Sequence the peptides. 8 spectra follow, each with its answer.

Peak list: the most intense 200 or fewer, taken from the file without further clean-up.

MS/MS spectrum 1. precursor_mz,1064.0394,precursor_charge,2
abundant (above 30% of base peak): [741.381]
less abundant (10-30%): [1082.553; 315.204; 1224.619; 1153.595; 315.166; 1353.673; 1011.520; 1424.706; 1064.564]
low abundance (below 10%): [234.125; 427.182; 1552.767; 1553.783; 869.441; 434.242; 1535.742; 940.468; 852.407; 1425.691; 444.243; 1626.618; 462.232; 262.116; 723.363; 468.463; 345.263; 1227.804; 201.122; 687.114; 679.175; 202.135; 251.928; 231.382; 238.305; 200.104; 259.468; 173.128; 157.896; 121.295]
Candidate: TVNFLQAEAAAAAQPAEEPAK
Confidence in the match: secure
Alternatives: none close
Modified residues: none
Elemental formula: C93H147N25O32
Monoisotopic mass: 2126.0644 Da
From protein: UBX domain-containing protein 4 (LOC113504322, A0A7E5WNQ9)
Protein's organism: Trichoplusia ni
Ions assigned: 173.128 a_2, 200.104 int QA, 201.122 b_2, 315.166 b_3, 315.204 y_3, 427.182 int PAEE, 434.242 a_4, 444.243 y_4, 462.232 b_4, 723.363 y_7-H2O, 741.381 y_7, 852.407 y_8-NH3, 869.441 y_8, 940.468 y_9, 1011.520 y_10, 1082.553 y_11, 1153.595 y_12, 1224.619 y_13, 1353.673 y_14, 1424.706 y_15, 1535.742 y_16-NH3, 1552.767 y_16, 1553.783 y_16 isotope

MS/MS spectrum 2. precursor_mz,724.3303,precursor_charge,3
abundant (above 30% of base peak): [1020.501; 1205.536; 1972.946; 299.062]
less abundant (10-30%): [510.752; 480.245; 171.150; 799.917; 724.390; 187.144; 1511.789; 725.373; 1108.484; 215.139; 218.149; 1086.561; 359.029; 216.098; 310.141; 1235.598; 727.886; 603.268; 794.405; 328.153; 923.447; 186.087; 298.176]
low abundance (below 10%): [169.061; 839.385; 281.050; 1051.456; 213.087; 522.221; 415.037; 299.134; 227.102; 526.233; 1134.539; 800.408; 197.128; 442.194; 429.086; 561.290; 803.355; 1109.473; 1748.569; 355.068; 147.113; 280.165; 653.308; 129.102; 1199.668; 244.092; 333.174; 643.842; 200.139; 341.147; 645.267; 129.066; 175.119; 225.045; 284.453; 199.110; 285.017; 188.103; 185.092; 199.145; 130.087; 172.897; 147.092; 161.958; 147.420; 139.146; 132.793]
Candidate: GQPDPETIQPGPDYDADLDK
Confidence in the match: probable
Alternatives: none close
Modified residues: none
Elemental formula: C93H139N23O37
Monoisotopic mass: 2169.9702 Da
From protein: Calcium-transporting ATPase (LOC113498289, A0A7E5W0D9)
Protein's organism: Trichoplusia ni
Ions assigned: 129.102 y_1-H2O, 130.087 y_1-NH3, 147.113 y_1, 169.061 b_2-NH3, 186.087 b_2, 526.233 y_9++, 561.290 y_5, 603.268 y_11++, 839.385 y_7, 1051.456 y_9, 1108.484 y_10, 1205.536 y_11

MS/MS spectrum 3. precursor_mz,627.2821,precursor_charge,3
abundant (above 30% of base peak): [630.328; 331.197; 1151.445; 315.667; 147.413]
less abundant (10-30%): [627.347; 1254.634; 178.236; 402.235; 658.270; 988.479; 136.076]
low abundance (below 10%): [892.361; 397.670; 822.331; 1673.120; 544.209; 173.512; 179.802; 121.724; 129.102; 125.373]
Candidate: TMSHSNYAGSDVPMAPSK
Confidence in the match: probable
Alternatives: none close
Modified residues: none
Elemental formula: C78H122N22O28S2
Monoisotopic mass: 1878.8240 Da
Ions assigned: 129.102 y_1-H2O, 136.076 imm(Y), 315.667 y_6++, 331.197 y_3, 402.235 y_4, 630.328 y_6, 658.270 b_6, 892.361 b_8, 988.479 y_10, 1151.445 b_11

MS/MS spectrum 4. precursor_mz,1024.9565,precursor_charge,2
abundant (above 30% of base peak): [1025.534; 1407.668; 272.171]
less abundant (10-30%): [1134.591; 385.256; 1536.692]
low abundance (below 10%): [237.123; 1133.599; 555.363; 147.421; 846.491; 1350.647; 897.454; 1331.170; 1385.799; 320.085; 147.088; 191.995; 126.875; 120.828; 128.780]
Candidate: TYTM(+15.99)EGGC(+57.02)GTEQYGIIPR
Confidence in the match: probable
Alternatives: none close
Modified residues: oxidation on M4 and carbamidomethylation on C8
Elemental formula: C86H133N23O31S2
Monoisotopic mass: 2047.8979 Da
Ions assigned: 237.123 a_2, 272.171 y_2, 385.256 y_3, 555.363 y_5, 846.491 y_7, 1133.599 y_10, 1350.647 y_12, 1407.668 y_13, 1536.692 y_14

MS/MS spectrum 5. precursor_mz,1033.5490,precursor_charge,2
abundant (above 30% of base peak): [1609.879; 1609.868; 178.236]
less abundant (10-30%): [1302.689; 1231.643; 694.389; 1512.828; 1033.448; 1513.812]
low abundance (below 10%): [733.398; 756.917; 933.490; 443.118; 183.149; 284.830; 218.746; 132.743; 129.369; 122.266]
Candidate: EVDLPPIAGQLAEWGTLTR
Confidence in the match: probable
Alternatives: none close
Modified residues: none
Elemental formula: C93H148N24O29
Monoisotopic mass: 2065.0844 Da
From protein: Ubiquitin carboxyl-terminal hydrolase (LOC113503645, A0A7E5WL51)
Protein's organism: Trichoplusia ni
Ions assigned: 733.398 y_6, 756.917 y_14++, 933.490 y_8, 1231.643 y_11, 1302.689 y_12, 1512.828 y_14, 1609.868 y_15

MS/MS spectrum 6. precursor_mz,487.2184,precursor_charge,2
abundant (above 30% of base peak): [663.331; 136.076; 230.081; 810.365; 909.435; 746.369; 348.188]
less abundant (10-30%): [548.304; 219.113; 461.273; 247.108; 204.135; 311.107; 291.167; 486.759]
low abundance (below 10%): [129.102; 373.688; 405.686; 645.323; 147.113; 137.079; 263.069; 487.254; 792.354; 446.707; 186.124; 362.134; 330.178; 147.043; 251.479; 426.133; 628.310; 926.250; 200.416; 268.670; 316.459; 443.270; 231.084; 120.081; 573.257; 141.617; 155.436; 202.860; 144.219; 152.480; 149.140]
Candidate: YM(+15.99)DSLGSGK
Confidence in the match: secure
Alternatives: none close
Modified residues: oxidation on M2
Elemental formula: C40H64N10O16S
Monoisotopic mass: 972.4222 Da
Ions assigned: 129.102 y_1-H2O, 136.076 imm(Y), 137.079 imm(Y) isotope, 147.113 y_1, 186.124 y_2-H2O, 204.135 y_2, 247.108 b_2-CH4SO, 263.069 int M(+15.99)D, 291.167 y_3, 311.107 b_2, 330.178 y_4-H2O, 348.188 y_4, 362.134 b_3-CH4SO, 373.688 y_8-CH4SO++, 405.686 y_8++, 426.133 b_3, 461.273 y_5, 548.304 y_6, 645.323 y_7-H2O, 663.331 y_7, 746.369 y_8-CH4SO, 792.354 y_8-H2O, 810.365 y_8

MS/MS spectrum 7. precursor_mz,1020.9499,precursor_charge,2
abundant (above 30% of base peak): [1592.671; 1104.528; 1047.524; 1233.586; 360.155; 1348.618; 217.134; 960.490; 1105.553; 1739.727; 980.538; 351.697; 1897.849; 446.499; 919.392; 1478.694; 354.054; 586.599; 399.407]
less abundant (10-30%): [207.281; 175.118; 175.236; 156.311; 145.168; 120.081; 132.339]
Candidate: GFPFDEDEGSGAWSELAAR
Confidence in the match: probable
Alternatives: none close
Modified residues: none
Elemental formula: C90H125N23O32
Monoisotopic mass: 2039.8861 Da
From protein: BAG domain-containing protein Samui isoform X1 (LOC113494748, A0A7E5VL35)
Protein's organism: Trichoplusia ni
Ions assigned: 120.081 imm(F), 175.118 y_1, 360.155 int PFD, 960.490 y_9, 1047.524 y_10, 1104.528 y_11, 1233.586 y_12, 1348.618 y_13, 1592.671 y_15, 1739.727 y_16

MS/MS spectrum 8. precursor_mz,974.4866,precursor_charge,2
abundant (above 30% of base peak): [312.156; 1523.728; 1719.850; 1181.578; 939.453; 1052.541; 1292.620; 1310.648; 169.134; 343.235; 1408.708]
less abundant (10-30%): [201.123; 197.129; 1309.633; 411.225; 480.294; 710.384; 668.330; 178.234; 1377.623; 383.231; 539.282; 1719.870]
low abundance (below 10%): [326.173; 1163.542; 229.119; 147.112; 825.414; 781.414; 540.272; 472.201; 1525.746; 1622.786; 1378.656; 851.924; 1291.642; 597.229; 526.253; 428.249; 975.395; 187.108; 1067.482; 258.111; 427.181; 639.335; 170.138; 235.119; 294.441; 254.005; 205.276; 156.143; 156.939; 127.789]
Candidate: DIPVDVQEINDTEHPVK
Confidence in the match: secure
Alternatives: none close
Modified residues: none
Elemental formula: C84H134N22O31
Monoisotopic mass: 1946.9585 Da
From protein: Plexin domain-containing protein 2 (LOC113503654, A0A7E5WMB2)
Protein's organism: Trichoplusia ni
Ions assigned: 147.112 y_1, 169.134 int PV-CO, 170.138 int PV-CO isotope, 197.129 int PV, 201.123 a_2, 229.119 b_2, 235.119 int HP, 258.111 int QE, 312.156 int PVD, 326.173 b_3, 343.235 y_3, 411.225 int PVDV, 472.201 int DVQE, 480.294 y_4, 539.282 int PVDVQ, 540.272 b_5, 639.335 b_6, 668.330 int PVDVQE, 710.384 y_6, 825.414 y_7, 851.924 y_15-NH3++, 939.453 y_8, 1052.541 y_9, 1181.578 y_10, 1291.642 y_11-H2O, 1292.620 y_11-NH3, 1309.633 y_11, 1408.708 y_12, 1523.728 y_13, 1622.786 y_14, 1719.850 y_15

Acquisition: The study covers Spodoptera frugiperda and Trichoplusia ni. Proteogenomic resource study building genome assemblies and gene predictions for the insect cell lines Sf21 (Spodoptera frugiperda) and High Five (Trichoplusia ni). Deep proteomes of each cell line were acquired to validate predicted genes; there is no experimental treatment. Proteolytic enzyme: trypsin. Fragment peaks have been charge-reduced to 1+ wherever their charge could be determined.